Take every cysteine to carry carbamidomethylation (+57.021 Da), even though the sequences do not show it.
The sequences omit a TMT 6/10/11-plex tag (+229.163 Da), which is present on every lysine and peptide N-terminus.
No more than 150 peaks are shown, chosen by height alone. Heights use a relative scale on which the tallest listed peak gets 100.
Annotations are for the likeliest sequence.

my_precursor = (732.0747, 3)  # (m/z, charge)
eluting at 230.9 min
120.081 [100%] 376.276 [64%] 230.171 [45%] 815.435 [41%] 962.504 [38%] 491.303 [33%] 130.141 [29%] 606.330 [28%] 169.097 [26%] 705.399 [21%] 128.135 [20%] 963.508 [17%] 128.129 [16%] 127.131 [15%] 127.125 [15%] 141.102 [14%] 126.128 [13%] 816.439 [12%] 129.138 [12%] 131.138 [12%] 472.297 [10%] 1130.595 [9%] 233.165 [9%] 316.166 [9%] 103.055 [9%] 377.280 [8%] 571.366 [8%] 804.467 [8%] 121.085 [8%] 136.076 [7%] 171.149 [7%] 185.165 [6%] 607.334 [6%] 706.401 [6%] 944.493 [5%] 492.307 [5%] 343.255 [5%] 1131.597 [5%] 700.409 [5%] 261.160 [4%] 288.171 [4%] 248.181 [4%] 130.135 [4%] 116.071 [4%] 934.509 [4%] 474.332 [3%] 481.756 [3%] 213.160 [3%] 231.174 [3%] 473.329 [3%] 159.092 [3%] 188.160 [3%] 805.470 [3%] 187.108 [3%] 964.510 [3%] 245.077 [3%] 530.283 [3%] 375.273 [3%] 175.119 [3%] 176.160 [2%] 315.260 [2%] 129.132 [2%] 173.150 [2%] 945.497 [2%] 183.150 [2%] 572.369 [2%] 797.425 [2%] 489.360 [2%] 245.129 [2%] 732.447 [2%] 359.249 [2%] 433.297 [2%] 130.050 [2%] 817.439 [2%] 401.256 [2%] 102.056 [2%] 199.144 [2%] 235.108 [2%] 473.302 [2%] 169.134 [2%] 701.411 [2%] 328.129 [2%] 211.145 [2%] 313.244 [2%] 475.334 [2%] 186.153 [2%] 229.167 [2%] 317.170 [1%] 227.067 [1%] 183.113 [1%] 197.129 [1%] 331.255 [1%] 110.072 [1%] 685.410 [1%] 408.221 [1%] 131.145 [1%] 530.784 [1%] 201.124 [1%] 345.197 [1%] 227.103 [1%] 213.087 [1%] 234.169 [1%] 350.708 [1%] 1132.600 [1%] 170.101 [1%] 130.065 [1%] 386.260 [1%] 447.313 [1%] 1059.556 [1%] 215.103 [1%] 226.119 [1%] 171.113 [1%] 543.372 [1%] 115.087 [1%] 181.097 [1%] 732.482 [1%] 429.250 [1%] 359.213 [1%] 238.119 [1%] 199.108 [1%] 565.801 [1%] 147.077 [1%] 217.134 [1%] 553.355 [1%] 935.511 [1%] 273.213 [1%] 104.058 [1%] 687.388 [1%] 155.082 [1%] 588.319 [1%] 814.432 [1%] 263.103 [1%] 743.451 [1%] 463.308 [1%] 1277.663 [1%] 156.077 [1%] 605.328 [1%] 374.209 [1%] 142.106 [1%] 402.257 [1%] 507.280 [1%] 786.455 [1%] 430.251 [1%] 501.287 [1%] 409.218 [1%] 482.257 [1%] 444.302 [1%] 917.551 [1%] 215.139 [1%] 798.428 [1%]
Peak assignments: y1 at 376.276; y2 at 491.303; y3 at 606.330; y4 at 705.399; y5 at 804.467; y6 at 917.551; b1 at 343.255; b2 at 472.297; b3 at 571.366; b4 at 700.409; b5 at 815.435; b6 at 962.504; b7 at 1059.556; b8 at 1130.595; b9 at 1277.663; y1-NH3 at 359.249; y3-H2O at 588.319; y4-H2O at 687.388; y5-H2O at 786.455; b3-H2O at 553.355; b5-H2O at 797.425; b6-H2O at 944.493; a1 at 315.260; a2 at 444.302; a3 at 543.372; a6 at 934.509; internal PA-CO at 141.102; internal PA at 169.097; internal VV-CO at 171.149; internal IV-CO at 185.165; internal VD-CO at 187.108; internal VV at 199.144; internal IV at 213.160; internal VD at 215.103; internal FP-CO at 217.134; internal ED-H2O at 227.067; internal FI-CO at 233.165; internal DF-CO at 235.108; internal ED at 245.077; internal FP at 245.129; internal FI at 261.160; internal DF at 263.103; internal FPA at 316.166; internal PAFI at 429.250; imm. E at 102.056; imm. F at 120.081; whole tag at 230.171; reporter at 126.128; reporter at 127.125; reporter at 127.131; reporter at 128.129; reporter at 128.135; reporter at 129.132; reporter at 129.138; reporter at 130.135; reporter at 130.141; reporter at 131.138; reporter at 131.145; imm. F 13C at 121.085; internal PA-CO 13C at 142.106; internal PA 13C at 170.101; whole tag 13C at 231.174; internal FI-CO 13C at 234.169; internal FPA 13C at 317.170; y1 13C at 377.280; b2 13C at 473.302; y2 13C at 492.307; b3 13C at 572.369; y3 13C at 607.334; b4 13C at 701.411; y4 13C at 706.401; b5-H2O 13C at 798.428; y5 13C at 805.470; b5 13C at 816.439; b5 13C2 at 817.439; a6 13C at 935.511; b6-H2O 13C at 945.497; b6 13C at 963.508; b6 13C2 at 964.510; b8 13C at 1131.597; b8 13C2 at 1132.600
Candidate: IEVEDFPAFIVVDDK (99%)
Modifications: only the fixed ones; Elemental formula: C97[13C]8H162N18[15N]2O30; Calculated mass: 2193.1975 Da; Mass error: +2.2 ppm; Share of listed intensity explained: 86%; Bond coverage: 14 of 14; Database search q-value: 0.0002

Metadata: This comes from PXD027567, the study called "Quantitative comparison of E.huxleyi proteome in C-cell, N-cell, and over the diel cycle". The material is from Emiliania huxleyi. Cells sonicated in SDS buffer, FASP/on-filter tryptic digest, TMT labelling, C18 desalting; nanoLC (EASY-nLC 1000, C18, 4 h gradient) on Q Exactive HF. Proteins were proteolysed with trypsin. The fragmentation method was HCD, and the measurements were made on Q Exactive HF.